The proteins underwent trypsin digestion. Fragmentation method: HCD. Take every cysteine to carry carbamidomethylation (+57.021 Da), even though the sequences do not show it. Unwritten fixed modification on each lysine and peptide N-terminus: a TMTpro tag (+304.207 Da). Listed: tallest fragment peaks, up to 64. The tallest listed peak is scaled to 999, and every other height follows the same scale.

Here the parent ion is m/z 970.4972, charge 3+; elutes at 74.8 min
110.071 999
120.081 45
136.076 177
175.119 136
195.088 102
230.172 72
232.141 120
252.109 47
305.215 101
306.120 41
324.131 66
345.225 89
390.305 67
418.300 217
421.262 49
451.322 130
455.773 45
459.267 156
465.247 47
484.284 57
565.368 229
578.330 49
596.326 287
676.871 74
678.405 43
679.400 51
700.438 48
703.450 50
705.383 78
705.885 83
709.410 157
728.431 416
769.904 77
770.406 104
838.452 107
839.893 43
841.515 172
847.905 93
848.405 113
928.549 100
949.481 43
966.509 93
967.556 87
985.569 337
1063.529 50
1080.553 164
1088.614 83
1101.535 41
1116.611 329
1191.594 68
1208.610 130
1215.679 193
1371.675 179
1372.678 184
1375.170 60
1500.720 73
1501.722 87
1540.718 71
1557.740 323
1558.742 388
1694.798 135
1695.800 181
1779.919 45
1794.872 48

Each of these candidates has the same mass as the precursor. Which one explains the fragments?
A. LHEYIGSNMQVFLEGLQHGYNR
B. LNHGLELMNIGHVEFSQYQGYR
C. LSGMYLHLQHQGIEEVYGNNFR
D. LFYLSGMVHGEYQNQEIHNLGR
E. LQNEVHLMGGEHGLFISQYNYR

Choose D, LFYLSGMVHGEYQNQEIHNLGR. The number of matched b and y ions is 2 for A, 2 for B, 2 for C, 26 for D and 2 for E.

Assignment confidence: 99%
Peak identities: 110.071 = immonium H | 728.431 = b3 | 1558.742 = y13 M+1 | 985.569 = b6 | 1116.611 = b7 | 1557.740 = y13 | 596.326 = y5 | 565.368 = b2 | 418.300 = b1 | 1215.679 = b8 | 1372.678 = y11 M+1 | 1695.800 = y14 M+1 | 1371.675 = y11 | 136.076 = immonium Y | 841.515 = b4 | 1080.553 = y9 | 709.410 = y6 | 459.267 = y4 | 175.119 = y1 | 1694.798 = y14 | 1208.610 = y10 | 232.141 = y2 | 848.405 = y14++ M+1 | 838.452 = y7 | 770.406 = b11++ M+1 | 195.088 = internal HG | 305.215 = tag ion | 928.549 = b5 | 966.509 = y8 | 847.905 = y14++ | 345.225 = y3 | 967.556 = b6-H2O | 1501.722 = y12 M+1 | 1088.614 = a7 | 705.885 = b10++ M+1 | 705.383 = b10++ | 769.904 = b11++ | 676.871 = b9++ | 1500.720 = y12 | 1540.718 = y13-NH3 | 1191.594 = y10-NH3 | 390.305 = a1 | 324.131 = internal HGE | 1063.529 = y9-NH3 | 700.438 = a3 | 252.109 = internal HN | 120.081 = immonium F | 949.481 = y8-NH3 | 306.120 = internal HGE-H2O